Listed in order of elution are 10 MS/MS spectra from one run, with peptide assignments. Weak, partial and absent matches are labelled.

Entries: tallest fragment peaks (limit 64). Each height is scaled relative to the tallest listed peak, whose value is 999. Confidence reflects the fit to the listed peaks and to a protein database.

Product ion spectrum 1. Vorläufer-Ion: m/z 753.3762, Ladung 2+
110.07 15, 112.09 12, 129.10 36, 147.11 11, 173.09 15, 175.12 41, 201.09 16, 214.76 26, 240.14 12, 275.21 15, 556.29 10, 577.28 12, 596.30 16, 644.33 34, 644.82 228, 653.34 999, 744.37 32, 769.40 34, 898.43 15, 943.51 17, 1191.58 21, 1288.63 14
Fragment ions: 112.09 [immonium R-NH3] | 173.09 [a2] | 175.12 [y1] | 201.09 [b2] | 556.29 [y12++] | 596.30 [y13-NH3++] | 644.33 [y14-H2O++] | 644.82 [y14-NH3++] | 653.34 [y14++] | 744.37 [p-H2O++] | 769.40 [y9] | 898.43 [y10] | 1191.58 [y13-NH3] | 1288.63 [y14-NH3]
Best hit: AEPPGREAPGPAGSGR
Est. probability: 0.90

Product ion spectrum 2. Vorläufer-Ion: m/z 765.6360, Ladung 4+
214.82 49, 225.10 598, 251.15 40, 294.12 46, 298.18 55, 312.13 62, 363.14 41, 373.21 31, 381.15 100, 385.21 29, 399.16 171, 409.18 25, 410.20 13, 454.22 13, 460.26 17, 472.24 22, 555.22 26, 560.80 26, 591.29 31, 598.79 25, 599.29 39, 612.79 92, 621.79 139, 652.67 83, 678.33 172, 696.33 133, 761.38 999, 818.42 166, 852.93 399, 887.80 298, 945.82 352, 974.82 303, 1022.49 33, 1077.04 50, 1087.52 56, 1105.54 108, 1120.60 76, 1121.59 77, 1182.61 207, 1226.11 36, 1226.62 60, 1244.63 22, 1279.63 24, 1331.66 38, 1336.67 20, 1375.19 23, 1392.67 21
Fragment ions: 225.10 [b2] | 251.15 [internal-HL] | 294.12 [b3-H2O] | 298.18 [internal-SPL] | 312.13 [b3] | 373.21 [y5++] | 381.15 [b4-H2O] | 385.21 [internal-SSPL] | 399.16 [b4] | 454.22 [b10++] | 460.26 [y3] | 472.24 [y7-H2O++] | 591.29 [b6-H2O] | 612.79 [b13-H2O++] | 621.79 [b13++] | 678.33 [b14++] | 696.33 [b7] | 761.38 [p-NH3++++] | 852.93 [y15++] | 887.80 [y25+++] | 945.82 [y27+++] | 974.82 [y28+++] | 1077.04 [y19++] | 1087.52 [b12-H2O] | 1105.54 [b12] | 1182.61 [y22++] | 1226.11 [y23++]
Best hit: HSSSPLSPGGPTHLAKPTATSSSERERER
Est. probability: 0.90

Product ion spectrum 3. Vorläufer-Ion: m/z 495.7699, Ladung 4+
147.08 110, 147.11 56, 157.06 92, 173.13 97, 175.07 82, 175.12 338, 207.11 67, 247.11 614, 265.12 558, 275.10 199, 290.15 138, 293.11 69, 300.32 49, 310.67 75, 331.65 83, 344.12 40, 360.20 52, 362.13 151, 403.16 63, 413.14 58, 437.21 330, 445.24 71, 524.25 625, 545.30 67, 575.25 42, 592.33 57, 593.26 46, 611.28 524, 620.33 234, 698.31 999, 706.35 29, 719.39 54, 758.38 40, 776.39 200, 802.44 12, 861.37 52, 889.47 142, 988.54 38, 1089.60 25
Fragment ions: 175.12 [y1] | 310.67 [b6++] | 360.20 [b7++] | 445.24 [y7++] | 545.30 [y9++] | 592.33 [a6] | 620.33 [b6] | 719.39 [b7] | 758.38 [y6-H2O] | 776.39 [y6] | 802.44 [b8-H2O] | 889.47 [y7] | 988.54 [y8] | 1089.60 [y9]
Best hit: HRASPAVTATVLSQEKER
Est. probability: 0.90
Probable co-eluting peptide: EYSSSFDR (2+, m/z 495.71): 290.15 [y2] | 293.11 [b2] | 437.21 [y3] | 524.25 [y4] | 611.28 [y5] | 698.31 [y6] | 861.37 [y7]

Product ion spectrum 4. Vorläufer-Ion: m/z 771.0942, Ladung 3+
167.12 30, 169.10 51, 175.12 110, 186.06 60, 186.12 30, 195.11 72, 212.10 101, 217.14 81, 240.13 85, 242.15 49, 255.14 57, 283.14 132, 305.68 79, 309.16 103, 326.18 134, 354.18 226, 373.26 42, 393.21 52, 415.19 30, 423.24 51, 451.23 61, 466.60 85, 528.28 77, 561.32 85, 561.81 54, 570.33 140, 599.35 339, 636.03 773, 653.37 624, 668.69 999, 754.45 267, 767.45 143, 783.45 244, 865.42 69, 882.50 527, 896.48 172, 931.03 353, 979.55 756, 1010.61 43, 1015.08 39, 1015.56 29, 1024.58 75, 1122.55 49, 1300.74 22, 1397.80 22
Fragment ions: 175.12 [y1] | 212.10 [b3] | 240.13 [internal-PAA] | 242.15 [internal-VAA] | 255.14 [y2-NH3] | 283.14 [b4] | 326.18 [y3-NH3] | 354.18 [b5] | 393.21 [internal-PPPT] | 423.24 [a6] | 451.23 [b6] | 783.45 [y16++] | 882.50 [y18++] | 931.03 [y19++] | 979.55 [y20++] | 1015.08 [y21++] | 1300.74 [y13] | 1397.80 [y14]
Best hit: GGPAAPPPTPAPPPAPVAAPTRAPR
Est. probability: 0.90

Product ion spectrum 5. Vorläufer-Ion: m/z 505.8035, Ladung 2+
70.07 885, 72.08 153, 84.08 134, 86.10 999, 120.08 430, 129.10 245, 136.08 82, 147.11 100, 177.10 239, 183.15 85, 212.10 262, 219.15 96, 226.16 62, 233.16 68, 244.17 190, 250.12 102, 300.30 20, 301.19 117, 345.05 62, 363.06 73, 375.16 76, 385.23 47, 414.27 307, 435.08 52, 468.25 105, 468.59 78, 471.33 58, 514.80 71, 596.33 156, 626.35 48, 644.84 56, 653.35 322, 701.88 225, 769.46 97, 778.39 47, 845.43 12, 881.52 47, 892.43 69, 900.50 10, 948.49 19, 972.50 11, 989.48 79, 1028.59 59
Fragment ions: 70.07 [immonium P] | 84.08 [immonium K-NH3] | 86.10 [immonium L/I] | 129.10 [y1-H2O] | 147.11 [y1] | 226.16 [b2] | 301.19 [y3]
Best hit: KPLENKPGK
Est. probability: 0.80
Other contenders: other, 0.20
Probable co-eluting peptide: LPNYFVRPDLGPK (3+, m/z 505.95): 244.17 [y2] | 414.27 [y4] | 626.35 [y6] | 881.52 [y8] | 1028.59 [y9]

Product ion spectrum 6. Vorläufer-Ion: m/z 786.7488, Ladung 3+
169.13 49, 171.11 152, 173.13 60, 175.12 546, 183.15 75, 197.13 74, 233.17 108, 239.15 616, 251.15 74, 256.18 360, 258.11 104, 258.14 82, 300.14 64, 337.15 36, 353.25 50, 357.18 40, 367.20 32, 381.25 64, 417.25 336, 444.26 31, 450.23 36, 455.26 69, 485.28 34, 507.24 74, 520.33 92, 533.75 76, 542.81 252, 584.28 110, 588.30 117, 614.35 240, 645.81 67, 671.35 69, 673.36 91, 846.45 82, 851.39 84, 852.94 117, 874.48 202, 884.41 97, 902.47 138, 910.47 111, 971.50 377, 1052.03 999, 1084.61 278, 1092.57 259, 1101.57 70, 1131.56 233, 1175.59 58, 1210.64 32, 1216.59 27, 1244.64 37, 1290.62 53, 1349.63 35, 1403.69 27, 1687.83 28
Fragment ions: 171.11 [internal-IG] | 175.12 [y1] | 239.15 [b2-NH3] | 256.18 [b2] | 258.11 [internal-GAE] | 300.14 [internal-PCV] | 417.25 [y3] | 614.35 [y10++] | 671.35 [y5-NH3] | 852.94 [y15++] | 902.47 [y16++] | 971.50 [b18++] | 1052.03 [y19++] | 1092.57 [b20++] | 1131.56 [b11] | 1210.64 [y10-NH3] | 1244.64 [b12] | 1687.83 [y15-NH3]
Best hit: VRPCVVYGGAEIGQQIRDLER
Est. probability: 0.90

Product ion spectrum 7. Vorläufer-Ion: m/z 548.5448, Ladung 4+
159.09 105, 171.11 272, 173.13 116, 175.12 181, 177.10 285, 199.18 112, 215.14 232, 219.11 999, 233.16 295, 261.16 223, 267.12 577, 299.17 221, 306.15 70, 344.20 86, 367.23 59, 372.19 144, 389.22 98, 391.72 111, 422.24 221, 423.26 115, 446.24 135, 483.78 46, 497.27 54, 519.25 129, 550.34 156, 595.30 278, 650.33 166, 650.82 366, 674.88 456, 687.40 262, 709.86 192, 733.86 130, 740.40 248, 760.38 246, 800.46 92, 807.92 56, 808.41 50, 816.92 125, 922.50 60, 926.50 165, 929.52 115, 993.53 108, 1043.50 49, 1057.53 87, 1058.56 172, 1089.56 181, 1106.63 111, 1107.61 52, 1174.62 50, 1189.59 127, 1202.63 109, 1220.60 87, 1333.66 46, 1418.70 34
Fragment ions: 171.11 [b2] | 299.17 [b3] | 344.20 [y5++] | 389.22 [internal-LQF] | 422.24 [y3] | 446.24 [b4] | 550.34 [y4] | 595.30 [y9++] | 650.33 [y10-H2O++] | 650.82 [y10-NH3++] | 687.40 [y5] | 709.86 [y11++] | 760.38 [y12++] | 800.46 [y6] | 807.92 [y13-H2O++] | 808.41 [y13-NH3++] | 816.92 [y13++] | 929.52 [y7] | 1058.56 [y8] | 1189.59 [y9] | 1418.70 [y11]
Best hit: GLQFLLTTQMEELHKFQK
Est. probability: 0.99
Probable co-eluting peptide: YMELLALRDDYIK (3+, m/z 548.29): 423.26 [y3] | 922.50 [y7] | 993.53 [y8] | 1106.63 [y9] | 1220.60 [b10]

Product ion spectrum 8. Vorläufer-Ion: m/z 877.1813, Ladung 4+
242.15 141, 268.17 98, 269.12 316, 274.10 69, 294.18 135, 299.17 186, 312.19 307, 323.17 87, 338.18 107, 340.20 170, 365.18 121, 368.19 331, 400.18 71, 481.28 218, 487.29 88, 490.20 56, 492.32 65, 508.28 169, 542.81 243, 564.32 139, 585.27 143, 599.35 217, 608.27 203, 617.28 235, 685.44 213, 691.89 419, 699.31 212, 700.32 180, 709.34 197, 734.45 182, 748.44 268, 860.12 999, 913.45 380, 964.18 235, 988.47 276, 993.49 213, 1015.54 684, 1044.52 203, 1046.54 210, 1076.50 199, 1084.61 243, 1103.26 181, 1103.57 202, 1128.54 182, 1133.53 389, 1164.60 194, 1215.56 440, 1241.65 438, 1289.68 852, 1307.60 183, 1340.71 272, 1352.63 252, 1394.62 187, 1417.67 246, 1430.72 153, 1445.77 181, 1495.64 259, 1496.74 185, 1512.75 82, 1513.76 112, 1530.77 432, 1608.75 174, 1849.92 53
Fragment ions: 269.12 [internal-PNG] | 274.10 [b3] | 299.17 [internal-QAV] | 368.19 [internal-PNGV] | 481.28 [internal-PNGVI] | 585.27 [y5] | 608.27 [b12-H2O++] | 617.28 [b12++] | 699.31 [y6] | 709.34 [b14++] | 913.45 [y8] | 988.47 [y19++] | 1044.52 [y30+++] | 1076.50 [y9] | 1133.53 [y10] | 1307.60 [y12] | 1394.62 [y13] | 1417.67 [b14] | 1512.75 [b15-H2O] | 1530.77 [b15] | 1608.75 [y15]
Best hit: SGETQAVDKTDTIAIPNGVITSSSGYITNGYMSK
Est. probability: 0.90

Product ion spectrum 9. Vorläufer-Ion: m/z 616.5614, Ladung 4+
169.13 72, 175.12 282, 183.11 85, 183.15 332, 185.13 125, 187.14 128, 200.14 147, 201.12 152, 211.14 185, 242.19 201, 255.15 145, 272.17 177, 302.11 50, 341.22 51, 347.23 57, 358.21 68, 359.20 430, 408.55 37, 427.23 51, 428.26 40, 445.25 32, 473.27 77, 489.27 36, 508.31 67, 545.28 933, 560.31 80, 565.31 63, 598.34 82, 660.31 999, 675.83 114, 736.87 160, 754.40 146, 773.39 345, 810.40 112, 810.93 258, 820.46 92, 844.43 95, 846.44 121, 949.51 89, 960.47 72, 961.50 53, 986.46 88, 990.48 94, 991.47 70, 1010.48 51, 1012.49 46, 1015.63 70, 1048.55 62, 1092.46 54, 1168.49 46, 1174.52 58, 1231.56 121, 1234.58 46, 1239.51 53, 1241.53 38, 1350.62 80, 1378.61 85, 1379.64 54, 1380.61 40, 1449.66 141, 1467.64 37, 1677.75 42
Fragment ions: 175.12 [y1] | 183.15 [internal-PI-CO] | 185.13 [internal-AL] | 211.14 [internal-PI] | 242.19 [b2] | 255.15 [y2-NH3] | 272.17 [y2] | 302.11 [internal-DW] | 358.21 [internal-PIF] | 359.20 [y3] | 445.25 [internal-PIFS] | 545.28 [y4] | 660.31 [y5] | 736.87 [b14++] | 773.39 [y6] | 810.40 [b15++] | 844.43 [y7] | 1234.58 [y11]
Best hit: IKPIFSFAGHMGEGFALDWSPR
Est. probability: 0.90

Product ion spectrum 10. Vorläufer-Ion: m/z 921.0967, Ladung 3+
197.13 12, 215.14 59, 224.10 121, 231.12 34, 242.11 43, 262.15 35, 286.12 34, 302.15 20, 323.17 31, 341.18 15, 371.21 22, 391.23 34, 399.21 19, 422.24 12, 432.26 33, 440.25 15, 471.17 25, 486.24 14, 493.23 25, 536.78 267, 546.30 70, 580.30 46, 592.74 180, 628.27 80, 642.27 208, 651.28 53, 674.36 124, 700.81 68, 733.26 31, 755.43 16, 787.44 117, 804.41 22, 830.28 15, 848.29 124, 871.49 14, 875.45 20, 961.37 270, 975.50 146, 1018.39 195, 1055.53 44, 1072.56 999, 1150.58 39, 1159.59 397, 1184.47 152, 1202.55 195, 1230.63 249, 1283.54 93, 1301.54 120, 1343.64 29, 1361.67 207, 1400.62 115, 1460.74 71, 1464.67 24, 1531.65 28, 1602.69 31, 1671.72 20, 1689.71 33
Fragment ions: 224.10 [internal-GPS-H2O] | 231.12 [internal-VM] | 242.11 [internal-GPS] | 262.15 [y2] | 286.12 [internal-PGM] | 302.15 [internal-VMA] | 341.18 [internal-GPSV] | 399.21 [internal-PGMI] | 432.26 [y4] | 471.17 [b4] | 536.78 [y10++] | 546.30 [y5] | 580.30 [y11++] | 592.74 [b11-H2O++] | 642.27 [b12-H2O++] | 651.28 [b12++] | 674.36 [y6] | 700.81 [b13++] | 733.26 [b6] | 787.44 [y7] | 830.28 [b7-H2O] | 848.29 [b7] | 961.37 [b8] | 975.50 [y9] | 1018.39 [b9] | 1055.53 [y10-NH3] | 1072.56 [y10] | 1159.59 [y11] | 1184.47 [b11-H2O] | 1230.63 [y12] | 1283.54 [b12-H2O] | 1301.54 [b12] | 1361.67 [y13] | 1400.62 [b13] | 1460.74 [y14] | 1531.65 [b14] | 1602.69 [b15] | 1671.72 [b16-H2O] | 1689.71 [b16]
Best hit: SMDHFDDIGPSVVMASPGMIQNGLSR
Est. probability: 0.99

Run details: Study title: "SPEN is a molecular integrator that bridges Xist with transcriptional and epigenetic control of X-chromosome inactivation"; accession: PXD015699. The sample derives from Mus musculus. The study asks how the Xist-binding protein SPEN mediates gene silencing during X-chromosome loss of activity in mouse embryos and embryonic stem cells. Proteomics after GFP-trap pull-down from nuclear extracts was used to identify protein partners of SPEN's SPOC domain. Sample details: material: nuclear extract; extract: GFP-trap immunoprecipitate. Proteins were digested with trypsin. Precursors were fragmented using HCD; instrument: Q Exactive HF-X.